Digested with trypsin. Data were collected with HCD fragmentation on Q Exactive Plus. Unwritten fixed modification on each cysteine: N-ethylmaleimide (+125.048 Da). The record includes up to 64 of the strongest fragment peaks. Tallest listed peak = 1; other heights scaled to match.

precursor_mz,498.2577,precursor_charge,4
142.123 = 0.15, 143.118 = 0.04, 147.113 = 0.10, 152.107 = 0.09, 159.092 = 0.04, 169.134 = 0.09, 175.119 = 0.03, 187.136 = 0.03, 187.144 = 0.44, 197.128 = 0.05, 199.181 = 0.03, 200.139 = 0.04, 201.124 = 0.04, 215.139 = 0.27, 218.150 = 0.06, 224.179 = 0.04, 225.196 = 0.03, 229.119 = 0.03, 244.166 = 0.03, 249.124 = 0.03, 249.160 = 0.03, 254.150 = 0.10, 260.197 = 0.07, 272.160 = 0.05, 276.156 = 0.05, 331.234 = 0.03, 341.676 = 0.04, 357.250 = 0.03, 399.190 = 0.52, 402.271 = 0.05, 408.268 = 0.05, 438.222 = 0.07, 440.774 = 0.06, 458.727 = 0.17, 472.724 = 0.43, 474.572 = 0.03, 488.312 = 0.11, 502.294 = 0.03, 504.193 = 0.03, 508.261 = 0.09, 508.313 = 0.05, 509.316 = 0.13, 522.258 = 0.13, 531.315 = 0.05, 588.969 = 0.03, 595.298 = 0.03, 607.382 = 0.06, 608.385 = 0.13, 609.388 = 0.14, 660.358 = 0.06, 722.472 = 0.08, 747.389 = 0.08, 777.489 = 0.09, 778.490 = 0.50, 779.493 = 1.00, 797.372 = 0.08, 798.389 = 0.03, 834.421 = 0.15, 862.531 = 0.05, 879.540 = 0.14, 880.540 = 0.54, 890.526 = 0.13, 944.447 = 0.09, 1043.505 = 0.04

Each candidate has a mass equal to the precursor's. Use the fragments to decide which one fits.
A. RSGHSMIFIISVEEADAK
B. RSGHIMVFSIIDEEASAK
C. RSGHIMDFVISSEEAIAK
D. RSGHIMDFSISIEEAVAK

C, peptide RSGHIMDFVISSEEAIAK. b and y ions with a match: 4 for A, 6 for B, 17 for C and 9 for D.

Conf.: 99%
Assignments: 147.113: y1, 200.139: y2-H2O, 201.124: y2-NH3, 218.150: y2, 276.156: b5²⁺, 331.234: y3, 341.676: b6²⁺, 399.190: b7²⁺, 402.271: y4, 438.222: b4, 472.724: b8²⁺, 522.258: b9²⁺, 531.315: y5, 660.358: y6, 747.389: y7, 797.372: b7, 834.421: y8, 944.447: b8, 1043.505: b9